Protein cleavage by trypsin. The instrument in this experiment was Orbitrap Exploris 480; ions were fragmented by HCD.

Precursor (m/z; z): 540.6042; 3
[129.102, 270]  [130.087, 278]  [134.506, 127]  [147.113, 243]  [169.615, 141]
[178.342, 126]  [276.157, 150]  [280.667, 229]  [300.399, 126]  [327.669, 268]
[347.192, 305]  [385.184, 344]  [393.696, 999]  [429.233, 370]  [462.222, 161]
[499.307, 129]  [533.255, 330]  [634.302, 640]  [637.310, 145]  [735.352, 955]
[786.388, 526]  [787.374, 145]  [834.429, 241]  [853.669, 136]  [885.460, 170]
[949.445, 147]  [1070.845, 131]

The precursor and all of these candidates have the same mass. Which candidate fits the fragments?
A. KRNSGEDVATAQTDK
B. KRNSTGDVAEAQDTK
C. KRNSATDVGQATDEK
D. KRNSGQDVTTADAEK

D, peptide KRNSGQDVTTADAEK. Matching the b and y ions to the spectrum gives 2 for A, 1 for B, 2 for C and 13 for D.

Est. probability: 99%
Marked peaks:
147.11 → y1
276.16 → y2
347.19 → y3
462.22 → y4
533.26 → y5
634.30 → y6
735.35 → y7
834.43 → y8
949.45 → y9
786.39 → b7
393.70 → b7²⁺
885.46 → b8
637.31 → b12²⁺
129.10 → y1-H2O
130.09 → y1-NH3
327.67 → b6-NH3²⁺
385.18 → b7-NH3²⁺